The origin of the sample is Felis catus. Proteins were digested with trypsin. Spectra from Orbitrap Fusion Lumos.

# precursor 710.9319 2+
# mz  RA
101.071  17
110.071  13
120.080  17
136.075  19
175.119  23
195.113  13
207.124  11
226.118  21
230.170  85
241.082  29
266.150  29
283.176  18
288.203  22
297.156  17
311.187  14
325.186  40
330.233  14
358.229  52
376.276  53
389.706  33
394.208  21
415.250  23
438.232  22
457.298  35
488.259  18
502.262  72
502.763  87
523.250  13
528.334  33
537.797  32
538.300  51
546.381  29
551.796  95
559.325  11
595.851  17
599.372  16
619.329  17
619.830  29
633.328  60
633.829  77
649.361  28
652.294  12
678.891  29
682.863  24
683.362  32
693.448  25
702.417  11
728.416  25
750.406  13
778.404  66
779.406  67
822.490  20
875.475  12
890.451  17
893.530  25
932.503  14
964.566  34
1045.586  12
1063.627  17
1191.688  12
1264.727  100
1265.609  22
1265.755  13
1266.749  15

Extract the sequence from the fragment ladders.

The precursor sits at m/z 710.9319 with charge 2+, so the neutral mass is 1419.849 Da.

y series (read from the C-terminus; start 19.018, water plus a proton):
y1 376.276: +357.258 = K(+229.16)
y3 546.381: +170.105 = tentatively A + V, or G + L/I, order unknown
y4 693.448: +147.067 = F
y5 822.490: +129.042 = E
y6 893.530: +71.040 = A
y7 964.566: +71.036 = A
y8 1063.627: +99.061 = V
Intact peptide (MH+) less the final y ion: 357.23 = Q with the terminal +229.16

b ladder (N-terminus first), start = proton (1.007):
b1 358.229: +357.222 = Q with the terminal +229.16
b2 457.298: +99.069 = V
b3 528.334: +71.036 = A
b4 599.372: +71.038 = A
b5 728.416: +129.044 = E
b6 875.475: +147.059 = F
b7 932.503: +57.028 = G
b8 1045.586: +113.083 = L/I
Delta mass, final b ion to full peptide (MH+ minus water): 357.26 = K(+229.16)

The matched sequence, (tmt)-QVAAEFGLK(tmt), has a theoretical mass of 1419.849 Da. Caveat: nothing in these steps tells L from I.

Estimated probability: 99%
Labelled peaks: 230.17: intact tag, 376.28: y1+, 358.23: b1+, 457.30: b2+, 964.57: y7+, 528.33: b3+, 546.38: y3+, 893.53: y6+, 728.42: b5+, 693.45: y4+, 822.49: y5+, 1063.63: y8+, 120.08: imm(F), 101.07: imm(Q), 599.37: b4+, 330.23: a1+, 932.50: b7+, 1045.59: b8+, 875.48: b6+, 702.42: precursor-NH3++